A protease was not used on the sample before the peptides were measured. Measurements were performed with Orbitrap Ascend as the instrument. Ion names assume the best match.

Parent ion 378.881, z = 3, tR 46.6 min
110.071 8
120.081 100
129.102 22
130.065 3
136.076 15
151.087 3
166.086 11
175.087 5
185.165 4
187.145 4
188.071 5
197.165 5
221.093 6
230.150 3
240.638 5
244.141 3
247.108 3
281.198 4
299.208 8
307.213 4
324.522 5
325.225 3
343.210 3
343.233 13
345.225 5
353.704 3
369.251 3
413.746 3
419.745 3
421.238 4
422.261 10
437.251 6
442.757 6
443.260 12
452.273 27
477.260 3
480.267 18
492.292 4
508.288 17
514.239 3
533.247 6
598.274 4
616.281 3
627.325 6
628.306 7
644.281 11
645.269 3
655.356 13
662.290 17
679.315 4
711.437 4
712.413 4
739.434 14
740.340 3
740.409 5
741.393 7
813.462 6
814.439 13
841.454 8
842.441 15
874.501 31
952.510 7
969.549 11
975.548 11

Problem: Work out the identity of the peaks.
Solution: {"y1 +F": 166.086, "y5": 679.315, "b2 +KT": 230.150, "b3 +I": 343.233, "b8": 969.549, "y4-17": 533.247, "y5-17": 662.290, "b3-18": 325.225, "b7-17^2": 419.745, "ERNN internal": 514.239, "imm. F": 120.081}

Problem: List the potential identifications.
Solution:
#1 KTILERNNF (0.98)